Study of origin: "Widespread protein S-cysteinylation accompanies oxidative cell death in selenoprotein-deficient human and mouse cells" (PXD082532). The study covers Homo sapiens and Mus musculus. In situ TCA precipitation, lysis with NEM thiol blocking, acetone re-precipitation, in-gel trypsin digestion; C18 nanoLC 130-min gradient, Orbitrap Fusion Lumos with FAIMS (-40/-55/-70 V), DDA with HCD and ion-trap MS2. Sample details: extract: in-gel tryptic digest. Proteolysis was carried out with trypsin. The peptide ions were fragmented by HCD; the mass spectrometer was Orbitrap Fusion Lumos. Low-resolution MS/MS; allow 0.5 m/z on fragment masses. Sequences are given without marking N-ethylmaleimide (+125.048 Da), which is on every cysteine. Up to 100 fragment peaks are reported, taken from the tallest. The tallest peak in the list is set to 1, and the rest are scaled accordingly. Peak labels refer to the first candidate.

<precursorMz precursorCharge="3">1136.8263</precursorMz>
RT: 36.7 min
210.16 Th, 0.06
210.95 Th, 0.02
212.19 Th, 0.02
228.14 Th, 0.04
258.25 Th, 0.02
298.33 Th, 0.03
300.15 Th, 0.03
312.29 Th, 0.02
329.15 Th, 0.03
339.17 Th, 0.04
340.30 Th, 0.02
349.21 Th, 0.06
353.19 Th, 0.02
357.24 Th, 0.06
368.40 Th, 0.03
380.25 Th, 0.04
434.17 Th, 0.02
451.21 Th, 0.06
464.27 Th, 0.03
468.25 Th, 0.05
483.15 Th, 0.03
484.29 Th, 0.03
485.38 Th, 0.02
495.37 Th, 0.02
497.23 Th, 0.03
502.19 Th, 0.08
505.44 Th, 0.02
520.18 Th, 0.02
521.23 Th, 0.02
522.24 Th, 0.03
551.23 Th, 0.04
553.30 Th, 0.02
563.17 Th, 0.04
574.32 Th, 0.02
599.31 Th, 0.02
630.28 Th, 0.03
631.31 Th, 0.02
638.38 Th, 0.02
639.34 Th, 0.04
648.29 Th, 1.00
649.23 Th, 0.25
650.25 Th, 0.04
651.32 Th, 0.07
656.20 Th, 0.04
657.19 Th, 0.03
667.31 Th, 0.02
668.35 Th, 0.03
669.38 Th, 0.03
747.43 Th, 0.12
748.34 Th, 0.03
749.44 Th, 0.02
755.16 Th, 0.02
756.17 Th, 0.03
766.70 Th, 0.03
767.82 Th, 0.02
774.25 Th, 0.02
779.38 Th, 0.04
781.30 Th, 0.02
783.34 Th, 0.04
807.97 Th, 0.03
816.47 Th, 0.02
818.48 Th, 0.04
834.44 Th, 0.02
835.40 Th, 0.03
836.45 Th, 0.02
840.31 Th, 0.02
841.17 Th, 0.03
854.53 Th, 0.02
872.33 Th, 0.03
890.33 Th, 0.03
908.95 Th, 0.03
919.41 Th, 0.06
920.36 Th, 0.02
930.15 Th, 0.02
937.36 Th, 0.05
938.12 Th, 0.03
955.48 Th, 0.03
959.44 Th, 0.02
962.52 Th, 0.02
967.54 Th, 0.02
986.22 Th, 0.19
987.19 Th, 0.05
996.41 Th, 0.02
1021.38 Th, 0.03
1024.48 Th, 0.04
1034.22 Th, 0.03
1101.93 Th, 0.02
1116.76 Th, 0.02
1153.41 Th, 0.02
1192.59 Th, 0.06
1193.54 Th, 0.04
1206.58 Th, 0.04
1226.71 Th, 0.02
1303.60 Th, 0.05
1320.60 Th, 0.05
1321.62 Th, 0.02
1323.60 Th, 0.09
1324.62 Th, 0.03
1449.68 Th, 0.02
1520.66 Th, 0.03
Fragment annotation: b2-H2O (210.16), b2 (228.14), a3 (329.15), b3-H2O (339.17), y3 (349.21), b3 (357.24), y4 (464.27), b4-NH3 (468.25), y5 (551.23), b5 (599.31), y6-H2O (630.28), y6 (648.29), y6 iso1 (649.23), y7 (747.43), y7 iso1 (748.34), y8 (818.48), b8-H2O (834.44), b8-NH3 (835.40), b8-NH3 iso1 (836.45), y18^2 (908.95), y9 (919.41), y9 iso1 (920.36), b9 (967.54), y20^2 (986.22), b10 (1024.48), y12 (1192.59), y12 iso1 (1193.54), y13-NH3 (1303.60), y13 (1320.60), y13 iso1 (1321.62), y14 (1449.68), y15 (1520.66)
Sequences that fit:
1. (ac)-NAEQNGPVDGQGDNPGPQAAEQGTDTAVPSDSDK | 0.80
2. other | 0.20